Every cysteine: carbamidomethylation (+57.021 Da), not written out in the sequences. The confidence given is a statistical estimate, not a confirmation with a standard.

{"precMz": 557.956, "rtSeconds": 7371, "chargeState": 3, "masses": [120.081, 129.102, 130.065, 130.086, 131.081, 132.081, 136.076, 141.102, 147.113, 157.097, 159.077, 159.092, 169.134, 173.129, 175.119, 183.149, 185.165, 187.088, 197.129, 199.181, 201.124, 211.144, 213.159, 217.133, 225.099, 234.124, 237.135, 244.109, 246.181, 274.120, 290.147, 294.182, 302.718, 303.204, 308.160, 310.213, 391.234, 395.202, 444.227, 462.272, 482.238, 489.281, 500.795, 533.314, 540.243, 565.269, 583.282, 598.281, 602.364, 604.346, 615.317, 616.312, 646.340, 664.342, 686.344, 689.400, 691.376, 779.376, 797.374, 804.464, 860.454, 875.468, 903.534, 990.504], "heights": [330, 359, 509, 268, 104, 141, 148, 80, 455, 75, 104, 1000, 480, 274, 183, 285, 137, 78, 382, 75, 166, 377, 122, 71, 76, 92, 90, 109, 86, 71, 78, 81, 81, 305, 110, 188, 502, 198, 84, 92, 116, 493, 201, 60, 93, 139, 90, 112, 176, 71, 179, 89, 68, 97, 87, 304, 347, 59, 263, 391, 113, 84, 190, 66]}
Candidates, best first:
  SAVHSTVDWSIWGVK (prob. 0.99)
Formula: C77H114N20O22
Bonds covered: 12 of 14
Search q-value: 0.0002
Protein match: Mitochondrial import receptor subunit TOM22 homolog (tomm-22, O17287)
Residues: 37-51
Order not shown by the fragments: S1-A2, V3-H4
Matched peaks:
y1-H2O+: 129.102
y1-NH3+: 130.086
a2+: 131.081
y1+: 147.113
b2+: 159.077
imm(W): 159.092
y2+: 246.181
y3+: 303.204
b4+: 395.202
int SIWG: 444.227
b5+: 482.238
y4+: 489.281
b6-H2O+: 565.269
b6+: 583.282
y5+: 602.364
b7-H2O+: 664.342
y6+: 689.400
b8-H2O+: 779.376
b8+: 797.374
y7+: 875.468
y8+: 990.504

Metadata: Species listed for the study: Caenorhabditis elegans and Homo sapiens. Enzyme used for proteolysis: trypsin. The fragmentation method was HCD, and the measurements were made on Q Exactive HF.